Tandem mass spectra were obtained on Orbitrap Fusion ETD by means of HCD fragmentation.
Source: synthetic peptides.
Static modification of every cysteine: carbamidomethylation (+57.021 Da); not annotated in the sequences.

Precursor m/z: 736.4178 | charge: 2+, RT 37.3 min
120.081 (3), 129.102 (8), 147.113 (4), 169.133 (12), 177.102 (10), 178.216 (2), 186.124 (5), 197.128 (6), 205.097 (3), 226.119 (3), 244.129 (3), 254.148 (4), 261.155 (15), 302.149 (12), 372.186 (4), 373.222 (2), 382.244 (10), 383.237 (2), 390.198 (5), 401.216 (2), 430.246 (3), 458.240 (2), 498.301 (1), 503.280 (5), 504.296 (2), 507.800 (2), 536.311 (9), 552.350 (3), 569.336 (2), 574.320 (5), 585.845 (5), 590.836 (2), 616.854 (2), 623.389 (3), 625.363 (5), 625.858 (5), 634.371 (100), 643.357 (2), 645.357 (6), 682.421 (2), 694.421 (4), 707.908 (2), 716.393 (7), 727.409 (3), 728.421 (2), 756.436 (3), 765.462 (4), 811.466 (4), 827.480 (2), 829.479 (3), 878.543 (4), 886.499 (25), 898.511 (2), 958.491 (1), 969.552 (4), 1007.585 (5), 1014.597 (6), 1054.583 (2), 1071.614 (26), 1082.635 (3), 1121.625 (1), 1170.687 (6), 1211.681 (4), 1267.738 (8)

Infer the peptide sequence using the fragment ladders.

The precursor sits at m/z 736.4178 with charge 2+, so the neutral mass is 1470.821 Da.

The y ions, taken from the C-terminus, build up from water plus a proton (19.018):
y1 147.113: +128.095 = K
y2 261.155: +114.042 = N
y3 390.198: +129.043 = E
y4 503.280: +113.082 = L/I
y5 574.320: +71.040 = A
y6 645.357: +71.037 = A
y7 716.393: +71.036 = A
y8 829.479: +113.086 = L/I
y9 886.499: +57.020 = G
y10 1014.597: +128.098 = K
y11 1071.614: +57.017 = G
y12 1170.687: +99.073 = V
y13 1267.738: +97.051 = P
Interval from the last y ion to the full peptide (MH+): 204.09 = perhaps F + G (order unknown)

b fragments, read from the N-terminus, starting with one proton (1.007):
b2 205.097: +204.090 = perhaps F + G (order unknown)
b3 302.149: +97.052 = P
b4 401.216: +99.067 = V
b5 458.240: +57.024 = G
b7 643.357: +185.117 = perhaps G + K (order unknown)
b8 756.436: +113.079 = L/I
b9 827.480: +71.044 = A
b10 898.511: +71.031 = A
b11 969.552: +71.041 = A
b12 1082.635: +113.083 = L/I
b13 1211.681: +129.046 = E
Delta (MH+ - H2O - last b): 242.14 = perhaps E + L/I, or K + N (order unknown)

Sequence with mass gaps: <gap 204.090>PVGKGLAAALENK. L = Leu or Ile.

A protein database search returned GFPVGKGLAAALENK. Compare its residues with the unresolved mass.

204.090: GF, 204.090 by calculation
Calculated mass 1470.819 Da; observed 1470.821 Da.

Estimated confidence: almost certain, 99%
Labelled peaks: 147.113 is y1, 261.155 is y2, 390.198 is y3, 503.280 is y4, 574.320 is y5, 645.357 is y6, 716.393 is y7, 829.479 is y8, 886.499 is y9, 1014.597 is y10, 507.800 is y10++, 1071.614 is y11, 536.311 is y11++, 1170.687 is y12, 585.845 is y12++, 1267.738 is y13, 634.371 is y13++, 707.908 is y14++, 205.097 is b2, 302.149 is b3, 401.216 is b4, 458.240 is b5, 643.357 is b7, 756.436 is b8, 827.480 is b9, 898.511 is b10, 969.552 is b11, 1082.635 is b12, 1211.681 is b13, 129.102 is y1-H2O, 244.129 is y2-NH3, 372.186 is y3-H2O, 811.466 is y8-H2O, 1054.583 is y11-NH3, 625.858 is y13-NH3++, 177.102 is a2, 373.222 is a4, 430.246 is a5, 727.409 is p-H2O++, 169.133 is int. PV-CO, 186.124 is int. GK, 197.128 is int. PV, 254.148 is int. PVG, 382.244 is int. PVGK, 552.350 is int. PVGKGL, 120.081 is Imm-F